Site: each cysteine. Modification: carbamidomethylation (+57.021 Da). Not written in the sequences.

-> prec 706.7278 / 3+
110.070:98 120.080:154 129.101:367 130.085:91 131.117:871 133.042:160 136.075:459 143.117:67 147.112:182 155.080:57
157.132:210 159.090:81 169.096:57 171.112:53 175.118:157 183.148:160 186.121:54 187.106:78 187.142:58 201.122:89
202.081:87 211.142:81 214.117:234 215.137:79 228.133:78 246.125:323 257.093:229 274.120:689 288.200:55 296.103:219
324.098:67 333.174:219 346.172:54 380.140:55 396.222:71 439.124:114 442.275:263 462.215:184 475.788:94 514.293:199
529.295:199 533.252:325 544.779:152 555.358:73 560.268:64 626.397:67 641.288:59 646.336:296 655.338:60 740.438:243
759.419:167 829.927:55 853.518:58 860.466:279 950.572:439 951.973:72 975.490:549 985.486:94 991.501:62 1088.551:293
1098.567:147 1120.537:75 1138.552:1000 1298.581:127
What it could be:
  AAVQEGVVAGGGTAPINAIPAVR (confidence 90%)
Modifications: none
Monoisotopic mass: 2117.1593 Da
Intensity explained: 12%
Measured neutral mass: 2117.162 Da
Stretches of unproven order: A1-V7, V8-A14, P20-V22
Assignments:
175.118 → y_1
442.275 → y_4
475.788 → y_9++
555.358 → y_5
626.397 → y_6
655.338 → b_7
740.438 → y_7
853.518 → y_8
950.572 → y_9

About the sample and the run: Conditions of this sample: organism: human gut metagenome; material: feces (ex vivo cultured gut microbiota). The peptides result from digestion with trypsin. Spectra were recorded on Orbitrap Exploris 480 using HCD fragmentation.